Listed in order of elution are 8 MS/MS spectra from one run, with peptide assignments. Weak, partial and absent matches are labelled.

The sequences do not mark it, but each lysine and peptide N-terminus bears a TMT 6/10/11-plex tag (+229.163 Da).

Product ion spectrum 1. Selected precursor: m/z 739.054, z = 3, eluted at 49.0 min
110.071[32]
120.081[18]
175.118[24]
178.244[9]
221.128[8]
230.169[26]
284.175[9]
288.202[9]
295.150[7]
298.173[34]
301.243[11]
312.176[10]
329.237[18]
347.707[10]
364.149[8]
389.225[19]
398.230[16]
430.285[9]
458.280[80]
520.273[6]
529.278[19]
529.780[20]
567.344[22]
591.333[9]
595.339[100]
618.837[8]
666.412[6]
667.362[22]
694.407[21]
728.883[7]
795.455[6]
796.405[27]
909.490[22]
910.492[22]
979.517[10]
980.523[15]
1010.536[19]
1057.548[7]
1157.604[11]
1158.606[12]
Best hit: VEHVTFN(+0.98)FTLENQIHR at M+1
Certainty: highly likely
Bonds covered: 12 of 15
Ions assigned: 110.071 -> imm H, 120.081 -> imm F, 175.118 -> y1, 230.169 -> whole tag, 295.150 -> y2-17, 298.173 -> b3(2+), 301.243 -> a1, 312.176 -> y2, 329.237 -> b1, 347.707 -> b4(2+), 364.149 -> int. TFN(+0.98), 389.225 -> b5-18(2+), 398.230 -> b5(2+), 430.285 -> a2, 458.280 -> b2, 520.273 -> b7-18(2+), 529.278 -> b7(2+), 529.780 -> b7(2+) iso1, 567.344 -> a3, 595.339 -> b3, 666.412 -> a4, 667.362 -> y5, 694.407 -> b4, 795.455 -> b5, 796.405 -> y6, 909.490 -> y7, 910.492 -> y7 iso1, 1010.536 -> y8, 1057.548 -> b7, 1157.604 -> y9, 1158.606 -> y9 iso1

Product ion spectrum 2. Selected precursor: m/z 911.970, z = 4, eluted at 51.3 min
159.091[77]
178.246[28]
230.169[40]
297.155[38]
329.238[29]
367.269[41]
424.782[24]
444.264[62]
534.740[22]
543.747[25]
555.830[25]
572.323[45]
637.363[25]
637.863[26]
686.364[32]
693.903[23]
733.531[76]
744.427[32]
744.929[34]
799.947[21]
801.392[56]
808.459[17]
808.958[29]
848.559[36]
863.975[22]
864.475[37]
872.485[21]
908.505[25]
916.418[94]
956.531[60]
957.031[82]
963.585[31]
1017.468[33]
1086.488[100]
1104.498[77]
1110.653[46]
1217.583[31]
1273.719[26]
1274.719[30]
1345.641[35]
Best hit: VDQNDN(+0.98)TSLQWSNPAQQTLYFDDKK at M+1
Certainty: highly likely
Bonds covered: 20 of 24
Ions assigned: 159.091 -> imm W, 230.169 -> whole tag, 297.155 -> int. PAQ, 329.238 -> b1, 367.269 -> y2(2+), 424.782 -> y3(2+), 444.264 -> b2, 555.830 -> y5(2+), 572.323 -> b3, 637.363 -> y6(2+), 637.863 -> y6(2+) iso1, 686.364 -> b4, 693.903 -> y7(2+), 733.531 -> y2, 744.427 -> y8(2+), 744.929 -> y8(2+) iso1, 799.947 -> y9-17(2+), 801.392 -> b5, 808.459 -> y9(2+), 808.958 -> y9(2+) iso1, 848.559 -> y3, 863.975 -> y10-17(2+), 864.475 -> y10-17(2+) iso1, 872.485 -> y10(2+), 916.418 -> b6, 956.531 -> y12(2+), 957.031 -> y12(2+) iso1, 963.585 -> y4, 1017.468 -> b7, 1086.488 -> b8-18, 1104.498 -> b8, 1110.653 -> y5, 1217.583 -> b9, 1273.719 -> y6, 1274.719 -> y6 iso1, 1345.641 -> b10

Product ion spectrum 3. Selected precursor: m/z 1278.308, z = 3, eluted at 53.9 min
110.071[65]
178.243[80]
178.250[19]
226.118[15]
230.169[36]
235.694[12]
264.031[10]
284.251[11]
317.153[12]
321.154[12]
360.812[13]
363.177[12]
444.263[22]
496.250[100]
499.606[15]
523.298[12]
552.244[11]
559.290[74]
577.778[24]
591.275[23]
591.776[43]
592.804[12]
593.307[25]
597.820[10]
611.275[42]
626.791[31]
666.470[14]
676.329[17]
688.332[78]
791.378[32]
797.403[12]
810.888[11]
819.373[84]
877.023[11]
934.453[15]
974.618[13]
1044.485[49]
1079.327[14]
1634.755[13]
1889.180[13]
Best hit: VDDEMPQHAVLSGPNLFINNLN(+0.98)KTDN(+0.98)GTYR
Certainty: about even
Alternatives: VDDEMPQHAVLSGPN(+0.98)LFINNLNKTDN(+0.98)GTYR (less likely); VDDEMPQHAVLSGPNLFINN(+0.98)LNKTDN(+0.98)GTYR (less likely); VDDEMPQHAVLSGPNLFIN(+0.98)NLNKTDN(+0.98)GTYR (less likely)
These differ only in where the modification sits.
Ions assigned (top candidate): 110.071 -> imm H, 226.118 -> int. PQ, 230.169 -> whole tag, 321.154 -> y2-17, 363.177 -> int. PQH, 444.263 -> b2, 496.250 -> y4, 559.290 -> b3, 591.275 -> b8(2+), 592.804 -> y8(2+), 611.275 -> y5, 626.791 -> b9(2+), 676.329 -> b10(2+), 688.332 -> b4, 791.378 -> a5, 819.373 -> b5, 1044.485 -> b7

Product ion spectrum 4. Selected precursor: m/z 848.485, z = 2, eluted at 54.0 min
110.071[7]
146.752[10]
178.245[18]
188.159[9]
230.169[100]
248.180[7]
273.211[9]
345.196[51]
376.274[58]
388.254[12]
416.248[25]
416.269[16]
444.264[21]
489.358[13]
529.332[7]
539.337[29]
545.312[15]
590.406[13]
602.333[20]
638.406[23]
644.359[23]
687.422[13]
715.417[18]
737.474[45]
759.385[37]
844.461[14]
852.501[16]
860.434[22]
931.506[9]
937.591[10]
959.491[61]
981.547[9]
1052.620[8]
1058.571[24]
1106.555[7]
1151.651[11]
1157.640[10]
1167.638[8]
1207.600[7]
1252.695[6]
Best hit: WIN(+0.98)DTVVVYK
Certainty: almost certain
Bonds covered: 9 of 9
Ions assigned: 230.169 -> whole tag, 376.274 -> y1, 388.254 -> a1, 416.248 -> b1, 529.332 -> b2, 539.337 -> y2, 638.406 -> y3, 644.359 -> b3, 737.474 -> y4, 759.385 -> b4, 860.434 -> b5, 937.591 -> y6, 1052.620 -> y7, 1058.571 -> b7, 1157.640 -> b8, 1167.638 -> y8

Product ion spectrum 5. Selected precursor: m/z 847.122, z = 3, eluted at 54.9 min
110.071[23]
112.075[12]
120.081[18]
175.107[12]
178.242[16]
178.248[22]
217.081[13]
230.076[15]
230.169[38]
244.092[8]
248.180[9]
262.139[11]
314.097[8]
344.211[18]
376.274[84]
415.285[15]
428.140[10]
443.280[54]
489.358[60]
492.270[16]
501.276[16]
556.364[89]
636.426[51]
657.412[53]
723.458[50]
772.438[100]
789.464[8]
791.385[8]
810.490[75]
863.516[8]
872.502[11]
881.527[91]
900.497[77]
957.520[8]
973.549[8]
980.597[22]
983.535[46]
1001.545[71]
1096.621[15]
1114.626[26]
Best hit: NVITN(+0.98)QTLNN(+0.98)DTVASSFLK
Certainty: more likely than not
Alternatives: NVITN(+0.98)QTLN(+0.98)NDTVASSFLK (less likely)
These differ only in where the modification sits.
Ions assigned (top candidate): 120.081 -> imm F, 217.081 -> int. TN(+0.98), 230.076 -> int. NN(+0.98), 230.169 -> whole tag, 244.092 -> int. N(+0.98)Q, 344.211 -> b1, 376.274 -> y1, 415.285 -> a2, 443.280 -> b2, 489.358 -> y2, 556.364 -> b3, 636.426 -> y3, 657.412 -> b4, 723.458 -> y4, 772.438 -> b5, 810.490 -> y5, 863.516 -> y6-18, 872.502 -> a6, 881.527 -> y6, 900.497 -> b6, 973.549 -> a7, 980.597 -> y7, 983.535 -> b7-18, 1001.545 -> b7, 1096.621 -> b8-18, 1114.626 -> b8

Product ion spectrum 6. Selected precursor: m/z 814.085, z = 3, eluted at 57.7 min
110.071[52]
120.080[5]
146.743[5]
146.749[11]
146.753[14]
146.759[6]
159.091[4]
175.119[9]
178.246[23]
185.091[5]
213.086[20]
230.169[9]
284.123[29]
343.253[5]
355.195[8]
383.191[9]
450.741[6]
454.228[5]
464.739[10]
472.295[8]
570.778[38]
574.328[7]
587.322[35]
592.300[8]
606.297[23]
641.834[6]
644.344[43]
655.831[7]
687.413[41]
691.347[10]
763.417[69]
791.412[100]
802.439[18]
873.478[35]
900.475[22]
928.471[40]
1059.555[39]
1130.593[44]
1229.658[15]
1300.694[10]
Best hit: LEDGFHPDAVAWAN(+0.98)LTNAIR
Certainty: almost certain
Bonds covered: 15 of 19
Ions assigned: 110.071 -> imm H, 120.080 -> imm F, 159.091 -> imm W, 175.119 -> y1, 185.091 -> int. PD-28, 213.086 -> int. PD, 230.169 -> whole tag, 284.123 -> int. PDA, 343.253 -> b1, 383.191 -> int. PDAV, 454.228 -> int. PDAVA, 464.739 -> b6(2+), 472.295 -> b2, 570.778 -> b8(2+), 574.328 -> y5, 587.322 -> b3, 606.297 -> b9(2+), 644.344 -> b4, 655.831 -> b10(2+), 687.413 -> y6, 691.347 -> b11(2+), 763.417 -> a5, 791.412 -> b5, 802.439 -> y7, 873.478 -> y8, 900.475 -> a6, 928.471 -> b6, 1059.555 -> y9, 1130.593 -> y10, 1229.658 -> y11, 1300.694 -> y12

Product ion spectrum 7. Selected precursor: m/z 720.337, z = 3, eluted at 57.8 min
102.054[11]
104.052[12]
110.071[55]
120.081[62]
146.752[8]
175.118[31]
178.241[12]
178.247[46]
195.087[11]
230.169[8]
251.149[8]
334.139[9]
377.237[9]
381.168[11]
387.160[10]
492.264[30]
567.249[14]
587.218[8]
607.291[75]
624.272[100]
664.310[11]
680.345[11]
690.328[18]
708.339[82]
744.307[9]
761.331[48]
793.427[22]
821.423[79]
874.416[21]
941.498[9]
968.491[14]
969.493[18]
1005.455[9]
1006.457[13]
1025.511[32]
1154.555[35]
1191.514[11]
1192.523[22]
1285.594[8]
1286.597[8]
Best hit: FN(+0.98)DTLFGEMLHGYNN(+0.98)R
Certainty: highly likely
Alternatives: FN(+0.98)DTLFGEMLHGYN(+0.98)NR (less likely)
These differ only in where the modification sits.
Bonds covered: 13 of 15
Ions assigned (top candidate): 102.054 -> imm E, 104.052 -> imm M, 110.071 -> imm H, 120.081 -> imm F, 175.118 -> y1, 195.087 -> int. HG, 230.169 -> whole tag, 251.149 -> int. LH, 334.139 -> int. FGE, 377.237 -> b1, 381.168 -> y6(2+), 387.160 -> y3-17, 492.264 -> b2, 567.249 -> y4, 607.291 -> b3, 624.272 -> y5, 680.345 -> a4, 690.328 -> b4-18, 708.339 -> b4, 744.307 -> y6-17, 761.331 -> y6, 793.427 -> a5, 821.423 -> b5, 874.416 -> y7, 968.491 -> b6, 1005.455 -> y8, 1025.511 -> b7, 1154.555 -> b8, 1191.514 -> y10, 1285.594 -> b9, 1286.597 -> b9 iso1

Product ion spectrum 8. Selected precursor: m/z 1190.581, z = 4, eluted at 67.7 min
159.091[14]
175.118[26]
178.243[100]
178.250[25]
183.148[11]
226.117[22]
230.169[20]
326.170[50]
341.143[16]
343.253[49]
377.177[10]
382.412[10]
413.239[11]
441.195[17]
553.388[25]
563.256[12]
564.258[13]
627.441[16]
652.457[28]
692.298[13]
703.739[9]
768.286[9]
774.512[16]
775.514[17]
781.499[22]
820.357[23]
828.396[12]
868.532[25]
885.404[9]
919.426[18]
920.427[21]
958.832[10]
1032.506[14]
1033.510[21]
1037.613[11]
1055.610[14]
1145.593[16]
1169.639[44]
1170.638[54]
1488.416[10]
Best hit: IPLVESWDPLDIPQN(+0.98)STFEDQYSIGGPQEQILVQEWSDR
Certainty: about even
Alternatives: IPLVESWDPLDIPQNSTFEDQYSIGGPQEQ(+0.98)ILVQEWSDR (less likely); IPLVESWDPLDIPQNSTFEDQYSIGGPQEQILVQEWSDR at M+1 (less likely); IPLVESWDPLDIPQ(+0.98)NSTFEDQYSIGGPQEQILVQEWSDR (less likely)
Deamidation and a 13C precursor both add about 1 Da.
Ions assigned (top candidate): 159.091 -> imm W, 175.118 -> y1, 230.169 -> whole tag, 326.170 -> int. DPL, 341.143 -> int. PQN(+0.98), 343.253 -> b1, 377.177 -> y3, 441.195 -> int. DPLD, 553.388 -> b3, 563.256 -> y4, 652.457 -> b4, 692.298 -> y5, 781.499 -> b5, 820.357 -> y6, 868.532 -> b6, 919.426 -> y7, 920.427 -> y7 iso1, 1032.506 -> y8, 1145.593 -> y9, 1169.639 -> b8, 1170.638 -> b8 iso1

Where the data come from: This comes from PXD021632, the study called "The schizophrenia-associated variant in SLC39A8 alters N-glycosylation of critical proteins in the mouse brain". The analysed material came from Mus musculus. enzyme=trypsin. Instrument: Orbitrap Fusion Lumos; fragmentation: HCD.